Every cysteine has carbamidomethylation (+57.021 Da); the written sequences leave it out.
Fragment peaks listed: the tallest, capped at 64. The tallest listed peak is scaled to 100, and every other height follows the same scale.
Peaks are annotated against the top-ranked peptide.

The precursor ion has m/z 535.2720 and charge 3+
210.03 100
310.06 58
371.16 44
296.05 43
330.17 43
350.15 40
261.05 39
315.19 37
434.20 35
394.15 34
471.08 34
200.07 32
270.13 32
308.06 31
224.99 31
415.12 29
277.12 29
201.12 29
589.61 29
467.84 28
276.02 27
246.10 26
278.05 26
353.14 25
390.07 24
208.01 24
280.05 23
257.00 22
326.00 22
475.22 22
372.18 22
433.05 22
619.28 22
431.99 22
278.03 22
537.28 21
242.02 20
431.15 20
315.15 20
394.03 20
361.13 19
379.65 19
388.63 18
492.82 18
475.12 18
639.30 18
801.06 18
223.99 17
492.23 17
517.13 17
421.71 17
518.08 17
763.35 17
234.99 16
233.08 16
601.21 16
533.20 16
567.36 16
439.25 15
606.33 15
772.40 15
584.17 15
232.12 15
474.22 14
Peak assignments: 372.18 [b3]; 537.28 [y5]
Proposed sequence: LEESGGGLVQPGM[Oxidation]SVK
Chance of being right: 0.60
Runners-up: nothing close

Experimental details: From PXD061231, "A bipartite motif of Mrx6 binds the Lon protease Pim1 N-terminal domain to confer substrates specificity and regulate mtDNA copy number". Sample origin: Saccharomyces cerevisiae. Sample details: material: mitochondria. Enzyme used for proteolysis: trypsin. What were the spectra measured on? impact II. Where isotope peaks gave a fragment's charge, it was converted to its singly charged m/z.